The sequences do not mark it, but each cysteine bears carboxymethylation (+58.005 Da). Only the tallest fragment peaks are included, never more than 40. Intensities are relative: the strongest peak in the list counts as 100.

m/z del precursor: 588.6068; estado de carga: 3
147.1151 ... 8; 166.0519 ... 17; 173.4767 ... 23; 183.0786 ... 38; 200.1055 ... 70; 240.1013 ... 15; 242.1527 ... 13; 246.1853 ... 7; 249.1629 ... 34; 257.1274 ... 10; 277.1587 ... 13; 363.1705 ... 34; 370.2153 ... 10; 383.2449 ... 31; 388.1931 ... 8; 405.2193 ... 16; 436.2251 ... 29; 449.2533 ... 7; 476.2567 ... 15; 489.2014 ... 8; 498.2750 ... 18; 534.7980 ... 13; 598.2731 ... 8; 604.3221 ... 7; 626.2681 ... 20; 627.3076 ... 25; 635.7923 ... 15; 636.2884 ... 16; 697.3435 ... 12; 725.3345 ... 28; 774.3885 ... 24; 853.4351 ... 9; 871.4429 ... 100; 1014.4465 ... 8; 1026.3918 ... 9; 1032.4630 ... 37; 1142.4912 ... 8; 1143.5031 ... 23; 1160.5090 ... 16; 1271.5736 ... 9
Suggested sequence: AQYLQQCPFEDHVK
Assignment confidence: near certain
Alternatives: n/a
Formula: C78H114N20O25S
Protein: Albumin (ALB, P02768)
Protein positions: 52-65
Organism: Homo sapiens
Precursor neutral mass: 1762.799 Da
Cleavage: one end was not made by the enzyme
Fragment assignments: y1 = 147.1151, b2-17 = 183.0786, b2 = 200.1055, int(LQ) = 242.1527, y2 = 246.1853, int(YL-28) = 249.1629, int(QQ) = 257.1274, int(YL) = 277.1587, b3 = 363.1705, int(LQQ) = 370.2153, y3 = 383.2449, int(QYL) = 405.2193, y7(2+) = 436.2251, b4 = 476.2567, int(PFED) = 489.2014, y4 = 498.2750, b5 = 604.3221, int(PFEDH) = 626.2681, y10-18(2+) = 635.7923, y10-17(2+) = 636.2884, int(PFEDHV) = 725.3345, y6 = 774.3885, y7-18 = 853.4351, y7 = 871.4429, y8-18 = 1014.4465, y8 = 1032.4630, y9-17 = 1143.5031, y9 = 1160.5090

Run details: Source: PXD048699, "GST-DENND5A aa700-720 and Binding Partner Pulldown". Source organism: Rattus norvegicus. Proteins were proteolysed with trypsin. The instrument in this experiment was Orbitrap Fusion.